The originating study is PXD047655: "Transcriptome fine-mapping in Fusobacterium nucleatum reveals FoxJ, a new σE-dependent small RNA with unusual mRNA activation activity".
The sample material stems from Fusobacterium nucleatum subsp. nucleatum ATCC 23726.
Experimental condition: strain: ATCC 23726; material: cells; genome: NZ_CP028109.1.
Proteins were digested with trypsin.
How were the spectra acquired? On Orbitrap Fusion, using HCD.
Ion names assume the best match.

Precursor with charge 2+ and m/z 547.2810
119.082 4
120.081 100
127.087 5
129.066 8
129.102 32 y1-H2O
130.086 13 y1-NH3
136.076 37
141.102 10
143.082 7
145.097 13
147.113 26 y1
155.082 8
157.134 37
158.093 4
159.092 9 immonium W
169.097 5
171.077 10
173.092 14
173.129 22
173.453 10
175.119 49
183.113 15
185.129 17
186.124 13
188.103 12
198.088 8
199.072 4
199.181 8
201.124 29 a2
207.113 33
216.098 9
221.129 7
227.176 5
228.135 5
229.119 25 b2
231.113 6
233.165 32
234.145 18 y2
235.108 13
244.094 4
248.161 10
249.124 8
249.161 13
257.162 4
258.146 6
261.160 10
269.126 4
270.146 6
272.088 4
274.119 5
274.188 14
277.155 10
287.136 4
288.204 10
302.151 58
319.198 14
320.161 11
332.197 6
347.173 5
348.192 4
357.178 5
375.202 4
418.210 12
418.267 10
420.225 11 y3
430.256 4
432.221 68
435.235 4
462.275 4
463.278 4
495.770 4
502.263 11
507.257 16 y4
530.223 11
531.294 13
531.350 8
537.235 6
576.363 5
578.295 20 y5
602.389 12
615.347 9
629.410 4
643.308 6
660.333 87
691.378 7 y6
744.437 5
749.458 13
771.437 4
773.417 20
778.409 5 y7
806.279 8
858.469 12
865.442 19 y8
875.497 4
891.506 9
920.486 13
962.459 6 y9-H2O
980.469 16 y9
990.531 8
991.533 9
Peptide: IDSSLASWSK (confidence 0.99)
Molecular formula: C48H76N12O17; Monoisotopic mass: 1092.5451 Da; Bonds covered: 9 of 9; Protein match: Autotransporter domain-containing protein (HMPREF0397_1624, D5REI9); Protein positions: 1046-1055; Species: Fusobacterium nucleatum; Order not fixed by the main ion series: none